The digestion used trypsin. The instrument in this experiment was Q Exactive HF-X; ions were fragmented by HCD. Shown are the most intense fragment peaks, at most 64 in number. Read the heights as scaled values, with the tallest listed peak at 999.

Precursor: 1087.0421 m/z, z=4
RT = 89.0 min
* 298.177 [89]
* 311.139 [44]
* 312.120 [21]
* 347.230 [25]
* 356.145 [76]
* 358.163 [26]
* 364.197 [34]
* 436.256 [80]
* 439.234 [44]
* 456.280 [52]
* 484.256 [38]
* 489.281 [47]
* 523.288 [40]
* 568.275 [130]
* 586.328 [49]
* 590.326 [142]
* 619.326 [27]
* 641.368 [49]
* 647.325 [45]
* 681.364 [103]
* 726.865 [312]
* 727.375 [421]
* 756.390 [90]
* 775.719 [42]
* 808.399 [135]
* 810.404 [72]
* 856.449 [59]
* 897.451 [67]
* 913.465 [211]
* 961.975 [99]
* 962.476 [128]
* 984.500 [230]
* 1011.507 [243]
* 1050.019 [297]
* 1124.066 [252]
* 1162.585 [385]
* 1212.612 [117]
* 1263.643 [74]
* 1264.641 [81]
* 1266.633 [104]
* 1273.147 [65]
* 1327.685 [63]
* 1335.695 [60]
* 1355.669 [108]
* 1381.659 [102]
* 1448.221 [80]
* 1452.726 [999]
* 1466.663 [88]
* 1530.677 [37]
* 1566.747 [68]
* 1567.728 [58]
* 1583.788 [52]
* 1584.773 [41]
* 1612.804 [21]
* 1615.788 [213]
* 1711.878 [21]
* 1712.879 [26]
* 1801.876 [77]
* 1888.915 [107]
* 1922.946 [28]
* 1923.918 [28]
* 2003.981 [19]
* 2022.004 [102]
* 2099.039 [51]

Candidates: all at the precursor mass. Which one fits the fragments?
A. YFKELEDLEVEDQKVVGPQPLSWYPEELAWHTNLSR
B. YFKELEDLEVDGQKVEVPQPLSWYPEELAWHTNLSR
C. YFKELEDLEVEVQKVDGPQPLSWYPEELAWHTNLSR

Selected: B, YFKELEDLEVDGQKVEVPQPLSWYPEELAWHTNLSR. How many b and y ions match? 25 for A, 29 for B and 25 for C.

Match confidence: 99%
Ions assigned:
- 489.281: y4
- 590.326: y5
- 364.197: y6^2
- 913.465: y7
- 984.500: y8
- 1355.669: y11
- 1452.726: y12
- 726.865: y12^2
- 1615.788: y13
- 808.399: y13^2
- 1801.876: y14
- 1888.915: y15
- 2099.039: y17
- 1050.019: y17^2
- 1162.585: y19^2
- 311.139: b2
- 439.234: b3
- 568.275: b4
- 681.364: b5
- 810.404: b6
- 1266.633: b10
- 1381.659: b11
- 1566.747: b13
- 897.451: b15^2
- 1922.946: b16
- 961.975: b16^2
- 2022.004: b17
- 1011.507: b17^2
- 1124.066: b19^2
- 2003.981: b17-H2O
- 1263.643: b22-H2O^2
- 298.177: PLS internal
- 356.145: PEE internal
- 358.163: LED internal
- 436.256: PQPL internal
- 456.280: KVEV internal
- 484.256: PLSW internal
- 523.288: PQPLS internal
- 647.325: PLSWY internal
- 962.476: b16^2 M+1